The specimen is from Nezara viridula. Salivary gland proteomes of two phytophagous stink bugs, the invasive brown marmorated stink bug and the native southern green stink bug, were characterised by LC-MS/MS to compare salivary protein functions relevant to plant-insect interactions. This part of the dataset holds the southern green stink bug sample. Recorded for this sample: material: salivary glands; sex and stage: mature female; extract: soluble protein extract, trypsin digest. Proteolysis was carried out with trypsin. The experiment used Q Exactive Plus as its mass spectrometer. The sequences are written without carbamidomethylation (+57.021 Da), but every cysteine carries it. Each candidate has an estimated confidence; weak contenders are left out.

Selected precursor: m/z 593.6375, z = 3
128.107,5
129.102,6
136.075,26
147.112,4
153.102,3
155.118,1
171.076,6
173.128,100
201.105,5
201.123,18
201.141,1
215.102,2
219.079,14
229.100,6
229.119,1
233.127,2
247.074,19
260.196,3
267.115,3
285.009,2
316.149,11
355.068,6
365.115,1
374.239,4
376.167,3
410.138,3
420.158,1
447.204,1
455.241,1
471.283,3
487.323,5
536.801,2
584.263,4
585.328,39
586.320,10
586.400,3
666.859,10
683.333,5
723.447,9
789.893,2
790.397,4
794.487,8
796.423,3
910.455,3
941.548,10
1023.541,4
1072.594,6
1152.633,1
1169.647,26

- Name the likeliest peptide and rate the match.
  TVDMYPMFAHVLNLK
Posterior probability: 99%
Alternative assignments: none found

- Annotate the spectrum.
  y1-H2O 129.102
imm Y 136.075
y1 147.112
a2 173.128
internal PM-CO 201.105
b2 201.123
internal VD 215.102
internal DM-CO 219.079
internal PM 229.100
internal DM 247.074
y2 260.196
b3 316.149
y3 374.239
internal PMF 376.167
internal DMY 410.138
internal PMFA 447.204
internal FAHV 455.241
y8++ 471.283
y4 487.323
y9++ 536.801
internal PMFAH 584.263
y10++ 585.328
y11++ 666.859
internal PMFAHV 683.333
y6 723.447
y13++ 789.893
y13++ isotope 790.397
y7 794.487
y8 941.548
y9 1072.594
y10 1169.647